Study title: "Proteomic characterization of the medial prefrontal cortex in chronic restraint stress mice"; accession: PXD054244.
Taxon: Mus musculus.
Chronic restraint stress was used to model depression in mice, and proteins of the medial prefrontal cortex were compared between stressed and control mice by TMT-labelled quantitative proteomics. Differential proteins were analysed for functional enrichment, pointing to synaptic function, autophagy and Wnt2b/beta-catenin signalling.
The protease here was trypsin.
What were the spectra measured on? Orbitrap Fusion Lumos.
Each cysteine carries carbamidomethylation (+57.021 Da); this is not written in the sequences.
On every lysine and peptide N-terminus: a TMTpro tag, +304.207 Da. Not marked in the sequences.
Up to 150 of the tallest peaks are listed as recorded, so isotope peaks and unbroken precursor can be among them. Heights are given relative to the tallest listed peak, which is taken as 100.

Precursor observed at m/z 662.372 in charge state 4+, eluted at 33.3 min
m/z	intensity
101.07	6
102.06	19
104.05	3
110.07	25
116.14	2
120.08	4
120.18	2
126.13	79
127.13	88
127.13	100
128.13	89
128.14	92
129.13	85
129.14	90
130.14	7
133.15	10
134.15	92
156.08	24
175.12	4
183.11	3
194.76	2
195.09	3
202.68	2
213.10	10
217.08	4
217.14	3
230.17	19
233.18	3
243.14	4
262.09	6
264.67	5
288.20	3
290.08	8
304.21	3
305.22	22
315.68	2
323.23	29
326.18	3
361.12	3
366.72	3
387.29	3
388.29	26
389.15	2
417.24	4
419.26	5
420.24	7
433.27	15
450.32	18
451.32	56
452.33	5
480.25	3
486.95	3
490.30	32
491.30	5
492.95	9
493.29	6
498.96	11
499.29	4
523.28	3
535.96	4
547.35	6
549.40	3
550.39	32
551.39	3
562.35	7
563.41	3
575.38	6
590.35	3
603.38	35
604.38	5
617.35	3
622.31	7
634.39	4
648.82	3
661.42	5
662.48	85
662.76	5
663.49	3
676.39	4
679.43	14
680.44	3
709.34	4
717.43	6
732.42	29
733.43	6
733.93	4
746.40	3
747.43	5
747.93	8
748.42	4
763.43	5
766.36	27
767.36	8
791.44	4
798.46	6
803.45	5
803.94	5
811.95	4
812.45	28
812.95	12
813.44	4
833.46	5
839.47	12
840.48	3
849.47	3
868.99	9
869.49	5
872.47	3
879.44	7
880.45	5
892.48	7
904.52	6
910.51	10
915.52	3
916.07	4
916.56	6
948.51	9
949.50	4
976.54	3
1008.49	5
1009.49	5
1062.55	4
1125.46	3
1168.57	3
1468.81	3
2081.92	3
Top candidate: QGLETDNKELACEVK
Confidence: 99%
Alternatives: nothing close
PTMs: only the fixed ones; Elemental formula: C95[13C]21H195N23[15N]6O37S; Calculated monoisotopic mass: 2645.4516 Da; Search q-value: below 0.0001; From protein: Myosin-10 (Myh10, Q61879); Protein positions: 1227-1241; Protein's organism: Mus musculus; Observed mass: 2645.459 Da; Residues whose order the peaks leave open: none
What each peak is: 451.32 is y1 +K | 550.39 is y2 +V | 679.43 is y3 +E | 839.47 is y4 +C | 910.51 is y5 +A | 433.27 is b1 +Q | 490.30 is b2 +G | 603.38 is b3 +L | 732.42 is b4 +E | 833.46 is b5 +T | 948.51 is b6 +D | 1062.55 is b7 +N | 747.93 is b8^2+ +K | 812.45 is b9^2+ +E | 868.99 is b10^2+ +L | 904.52 is b11^2+ +A | 803.45 is b9-H2O^2+ | 575.38 is a3 | 217.08 is int(TD) | 243.14 is int(LE) | 262.09 is int(CE-CO) | 290.08 is int(CE) | 389.15 is int(CEV) | 547.35 is int(NK) | 562.35 is int(KE) | 763.43 is int(TDNK) | 101.07 is imm. Q | 102.06 is imm. E | 305.22 is cleaved tag | 126.13 is reporter ion | 127.13 is reporter ion | 127.13 is reporter ion | 128.13 is reporter ion | 128.14 is reporter ion | 129.13 is reporter ion | 129.14 is reporter ion | 130.14 is reporter ion | 133.15 is reporter ion | 134.15 is reporter ion | 452.33 is y1 M+1 | 491.30 is b2 M+1 | 551.39 is y2 M+1 | 604.38 is b3 M+1 | 680.44 is y3 M+1 | 733.43 is b4 M+1 | 812.95 is b9^2+ M+1 | 840.48 is y4 M+1 | 869.49 is b10^2+ M+1